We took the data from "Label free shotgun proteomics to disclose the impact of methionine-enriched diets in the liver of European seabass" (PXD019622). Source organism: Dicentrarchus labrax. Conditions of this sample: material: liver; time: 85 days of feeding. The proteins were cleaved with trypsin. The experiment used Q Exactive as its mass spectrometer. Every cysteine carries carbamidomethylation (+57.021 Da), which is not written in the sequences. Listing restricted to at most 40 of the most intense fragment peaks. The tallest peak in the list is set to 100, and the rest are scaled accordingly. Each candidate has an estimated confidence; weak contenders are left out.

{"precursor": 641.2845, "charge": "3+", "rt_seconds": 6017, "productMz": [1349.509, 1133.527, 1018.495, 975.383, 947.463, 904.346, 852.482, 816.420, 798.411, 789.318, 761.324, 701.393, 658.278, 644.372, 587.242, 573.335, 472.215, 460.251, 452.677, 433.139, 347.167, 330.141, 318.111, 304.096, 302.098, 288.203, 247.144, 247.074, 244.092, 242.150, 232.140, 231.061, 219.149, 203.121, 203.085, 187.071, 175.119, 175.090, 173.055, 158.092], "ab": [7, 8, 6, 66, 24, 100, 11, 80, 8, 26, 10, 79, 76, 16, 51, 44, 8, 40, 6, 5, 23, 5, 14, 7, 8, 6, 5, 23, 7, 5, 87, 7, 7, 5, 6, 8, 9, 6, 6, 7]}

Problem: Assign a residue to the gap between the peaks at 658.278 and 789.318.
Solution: The gap comes to 131.040. The residue that fits is methionine (M), residue mass 131.040.

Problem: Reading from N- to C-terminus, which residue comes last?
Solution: R, that is, arginine.

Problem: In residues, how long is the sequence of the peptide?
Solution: 18 residues in total.

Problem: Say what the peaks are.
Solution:
904.346 → b8
232.140 → y2
816.420 → y8
701.393 → y7
658.278 → b6
975.383 → b9
587.242 → b5
573.335 → y5
460.251 → y4
789.318 → b7
947.463 → y9
347.167 → y3
247.074 → int. MD
644.372 → y6
318.111 → int. DAM
761.324 → a7
175.119 → y1
187.071 → int. DA
1133.527 → y11
472.215 → b4
798.411 → y8-H2O
244.092 → int. DGA
1349.509 → b13
158.092 → y1-NH3
304.096 → int. MDG
452.677 → b8^2+
203.085 → int. AM
175.090 → int. AM-CO
1018.495 → y10
173.055 → int. DG
433.139 → int. DAMD
330.141 → y3-NH3
242.150 → int. GAL

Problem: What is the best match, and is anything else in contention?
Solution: RDAEDAMDAMDGALLDGR
P(correct): 99%

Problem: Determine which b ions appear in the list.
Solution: b4, b5, b6, b7, b8, b9 and b13.

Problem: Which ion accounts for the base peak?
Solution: That's b8 at m/z 904.346, in other words the first 8 residues (RDAEDAMD), charge 1+.

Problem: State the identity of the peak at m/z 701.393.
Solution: Peak m/z 701.393 -> y7: the last 7 residues (GALLDGR), charge 1+.